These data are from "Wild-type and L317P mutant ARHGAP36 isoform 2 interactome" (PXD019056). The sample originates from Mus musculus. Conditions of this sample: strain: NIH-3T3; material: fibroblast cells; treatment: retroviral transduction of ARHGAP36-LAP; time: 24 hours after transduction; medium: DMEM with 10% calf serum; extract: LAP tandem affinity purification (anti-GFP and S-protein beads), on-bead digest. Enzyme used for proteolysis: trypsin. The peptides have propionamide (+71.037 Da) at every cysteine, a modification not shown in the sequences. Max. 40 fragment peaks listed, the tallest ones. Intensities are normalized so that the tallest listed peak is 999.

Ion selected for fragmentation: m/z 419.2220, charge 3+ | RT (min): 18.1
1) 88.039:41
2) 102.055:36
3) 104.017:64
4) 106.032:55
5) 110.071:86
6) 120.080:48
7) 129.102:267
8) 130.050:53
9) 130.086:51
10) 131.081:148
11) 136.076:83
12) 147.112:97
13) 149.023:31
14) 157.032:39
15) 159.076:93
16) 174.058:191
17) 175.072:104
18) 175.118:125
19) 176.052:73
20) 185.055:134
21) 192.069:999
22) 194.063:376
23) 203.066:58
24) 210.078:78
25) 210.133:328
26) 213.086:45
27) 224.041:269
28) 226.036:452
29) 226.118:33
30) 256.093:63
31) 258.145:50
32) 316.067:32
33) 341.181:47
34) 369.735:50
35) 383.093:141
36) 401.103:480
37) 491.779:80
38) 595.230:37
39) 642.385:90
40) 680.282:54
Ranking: {"DSAPDKPVAVEK": "90%"}
Precursor error: -1.1 ppm
Share of listed intensity explained: 19%
Organism: Mus musculus
Measured neutral mass: 1254.644 Da
Annotation: a(1) = 88.039 | immonium E = 102.055 | y(1)-H2O = 129.102 | y(1)-NH3 = 130.086 | y(1) = 147.112 | a(2) = 175.072 | b(2)-H2O = 185.055 | b(2) = 203.066 | b(3)-H2O = 256.093 | y(2)-H2O = 258.145 | y(9)^2 = 491.779 | y(6) = 642.385